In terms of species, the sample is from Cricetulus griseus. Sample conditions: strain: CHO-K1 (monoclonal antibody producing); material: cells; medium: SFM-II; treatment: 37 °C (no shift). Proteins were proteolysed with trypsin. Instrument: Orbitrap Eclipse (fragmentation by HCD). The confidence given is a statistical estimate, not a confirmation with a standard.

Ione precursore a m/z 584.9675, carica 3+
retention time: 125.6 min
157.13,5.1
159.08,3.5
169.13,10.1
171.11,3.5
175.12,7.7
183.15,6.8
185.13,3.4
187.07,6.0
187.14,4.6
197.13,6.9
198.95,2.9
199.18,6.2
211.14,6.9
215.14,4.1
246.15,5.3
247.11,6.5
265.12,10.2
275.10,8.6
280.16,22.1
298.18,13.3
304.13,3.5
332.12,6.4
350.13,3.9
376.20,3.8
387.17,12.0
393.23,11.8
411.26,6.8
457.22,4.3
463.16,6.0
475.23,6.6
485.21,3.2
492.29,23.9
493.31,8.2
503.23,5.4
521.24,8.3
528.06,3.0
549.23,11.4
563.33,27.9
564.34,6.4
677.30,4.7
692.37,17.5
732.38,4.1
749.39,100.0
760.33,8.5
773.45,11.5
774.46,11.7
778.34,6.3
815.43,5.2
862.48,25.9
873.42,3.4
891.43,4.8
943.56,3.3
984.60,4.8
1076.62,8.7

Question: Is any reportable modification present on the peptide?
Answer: No modifications to list.

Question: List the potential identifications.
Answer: EYGMPVTLIGEAVFAR (0.99)

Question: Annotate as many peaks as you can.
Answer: {"y(1) +R": 175.12, "y(2) +A": 246.15, "y(3) +F": 393.23, "y(4) +V": 492.29, "y(5) +A": 563.33, "y(6) +E": 692.37, "y(7) +G": 749.39, "y(8) +I": 862.48, "y(10) +TL": 1076.62, "b(3) +EYG": 350.13, "b(6) +MPV": 677.30, "b(7) +T": 778.34, "b(8) +L": 891.43, "y(3)-NH3": 376.20, "y(7)-NH3": 732.38, "b(2)-H2O": 275.10, "b(3)-H2O": 332.12, "b(4)-H2O": 463.16, "b(7)-H2O": 760.33, "b(8)-H2O": 873.42, "a(2)": 265.12, "internal-GE-CO": 159.08, "internal-PV-CO": 169.13, "internal-IG": 171.11, "internal-GE": 187.07, "internal-TL-CO": 187.14, "internal-PV": 197.13, "internal-TL": 215.14, "internal-PVT-H2O": 280.16, "internal-PVT": 298.18, "internal-PVTL": 411.26}

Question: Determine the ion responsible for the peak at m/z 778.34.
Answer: m/z 778.34 is due to b(7), that is, the first 7 residues (EYGMPVT), charge 1+.

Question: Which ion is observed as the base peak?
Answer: m/z 749.39 corresponds to y(7), i.e. the last 7 residues (GEAVFAR), charge 1+.

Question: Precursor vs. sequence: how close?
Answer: The error is -6.3 ppm, given a calculated m/z of 584.9712.